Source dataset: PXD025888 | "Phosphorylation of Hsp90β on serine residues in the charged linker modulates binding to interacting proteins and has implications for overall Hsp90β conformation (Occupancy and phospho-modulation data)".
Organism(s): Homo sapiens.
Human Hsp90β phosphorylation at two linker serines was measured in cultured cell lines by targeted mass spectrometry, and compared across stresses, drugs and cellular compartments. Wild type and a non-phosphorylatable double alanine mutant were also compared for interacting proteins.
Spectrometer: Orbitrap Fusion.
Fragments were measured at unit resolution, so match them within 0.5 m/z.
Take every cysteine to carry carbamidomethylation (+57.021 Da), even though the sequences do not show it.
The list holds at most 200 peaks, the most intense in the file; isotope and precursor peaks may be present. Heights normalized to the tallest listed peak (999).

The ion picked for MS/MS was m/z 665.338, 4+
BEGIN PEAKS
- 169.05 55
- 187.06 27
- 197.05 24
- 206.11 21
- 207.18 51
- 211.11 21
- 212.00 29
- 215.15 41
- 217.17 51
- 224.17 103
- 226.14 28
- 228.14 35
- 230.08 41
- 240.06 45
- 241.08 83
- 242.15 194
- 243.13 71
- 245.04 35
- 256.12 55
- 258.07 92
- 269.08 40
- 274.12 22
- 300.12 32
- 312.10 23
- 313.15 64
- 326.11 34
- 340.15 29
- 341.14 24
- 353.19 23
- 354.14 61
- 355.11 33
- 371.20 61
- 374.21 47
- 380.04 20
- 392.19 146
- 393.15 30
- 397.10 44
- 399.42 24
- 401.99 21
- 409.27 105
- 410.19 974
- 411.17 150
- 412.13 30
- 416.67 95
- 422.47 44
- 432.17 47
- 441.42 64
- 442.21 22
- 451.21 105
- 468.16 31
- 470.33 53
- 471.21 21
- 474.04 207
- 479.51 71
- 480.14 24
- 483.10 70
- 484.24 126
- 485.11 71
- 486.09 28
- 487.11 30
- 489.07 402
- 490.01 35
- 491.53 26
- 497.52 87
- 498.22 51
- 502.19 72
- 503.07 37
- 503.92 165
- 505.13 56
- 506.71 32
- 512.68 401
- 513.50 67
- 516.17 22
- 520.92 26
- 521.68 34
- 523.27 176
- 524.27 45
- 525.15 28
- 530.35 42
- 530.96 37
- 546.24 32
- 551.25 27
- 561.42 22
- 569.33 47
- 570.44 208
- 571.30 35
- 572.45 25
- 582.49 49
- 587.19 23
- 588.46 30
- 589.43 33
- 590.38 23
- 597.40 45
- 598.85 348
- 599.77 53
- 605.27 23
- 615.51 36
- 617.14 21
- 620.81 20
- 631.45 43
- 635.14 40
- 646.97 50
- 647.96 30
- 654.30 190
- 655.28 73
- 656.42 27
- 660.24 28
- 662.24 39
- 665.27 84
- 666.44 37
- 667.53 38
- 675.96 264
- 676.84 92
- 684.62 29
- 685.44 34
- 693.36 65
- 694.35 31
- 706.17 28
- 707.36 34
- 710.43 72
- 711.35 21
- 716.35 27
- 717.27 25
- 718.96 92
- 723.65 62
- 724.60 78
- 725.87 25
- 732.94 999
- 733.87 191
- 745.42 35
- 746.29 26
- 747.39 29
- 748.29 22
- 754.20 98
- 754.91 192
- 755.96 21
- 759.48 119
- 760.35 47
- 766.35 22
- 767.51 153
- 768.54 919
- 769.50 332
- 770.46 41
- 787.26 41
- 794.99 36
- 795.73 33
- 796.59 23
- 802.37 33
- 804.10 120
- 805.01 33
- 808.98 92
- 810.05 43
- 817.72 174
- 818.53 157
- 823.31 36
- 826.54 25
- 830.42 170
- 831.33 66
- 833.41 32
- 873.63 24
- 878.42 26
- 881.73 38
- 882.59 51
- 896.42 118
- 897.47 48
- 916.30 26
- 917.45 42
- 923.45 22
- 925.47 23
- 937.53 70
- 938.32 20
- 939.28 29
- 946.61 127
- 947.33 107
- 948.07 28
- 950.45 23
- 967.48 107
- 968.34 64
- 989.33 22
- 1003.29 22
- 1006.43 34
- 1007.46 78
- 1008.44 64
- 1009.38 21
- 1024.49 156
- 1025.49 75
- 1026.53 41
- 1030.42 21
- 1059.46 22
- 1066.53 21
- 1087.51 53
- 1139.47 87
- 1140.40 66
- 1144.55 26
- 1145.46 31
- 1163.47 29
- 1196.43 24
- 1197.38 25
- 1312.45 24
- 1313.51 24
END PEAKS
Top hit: GR(+10)PAPGFHHGDGPGNAVQEIMIPASK(+8) [near certain]
Mods: a heavy SILAC label on R2 and a heavy SILAC label on K26
Chemical formula: C103[13C]12H178N30[15N]6O34S
Calculated mass: 2657.3252 Da
Bond coverage: 18 of 25
Taxon: Homo sapiens
Observed mass: 2657.323 Da
Assignments:
| m/z | ion |
|---|---|
| 732.94 | b15(2+) |
| 410.19 | y4 |
| 768.54 | b16(2+) |
| 489.07 | b15(3+) or b5 |
| 598.85 | b12(2+) |
| 675.96 | b14(2+) |
| 570.44 | b11(2+) |
| 242.15 | y2 |
| 654.30 | y6 |
| 523.27 | y5 |
| 817.72 | b17(2+) or y16(2+) |
| 830.42 | b8 |
| 1024.49 | y9 or b10 |
| 767.51 | y7 |
| 411.17 | y4 iso1 |
| 392.19 | b4 |
| 946.61 | b19(2+) |
| 484.24 | b9(2+) |
| 759.48 | b16-H2O(2+) |
| 896.42 | y8 |
| 967.48 | b9 |
| 451.21 | b14(3+) |
| 224.17 | b2 |
| 808.98 | b17-H2O(2+) or y16-H2O(2+) |
| 1139.47 | b11 |
| 655.28 | y6 iso1 |
| 1140.40 | b11 iso1 |
| 831.33 | b8 iso1 |
| 693.36 | b7 |
| 313.15 | y3 |
| 968.34 | b9 iso1 |
| 897.47 | y8 iso1 |
| 524.27 | y5 iso1 |
| 546.24 | b6 |
| 694.35 | b7 iso1 |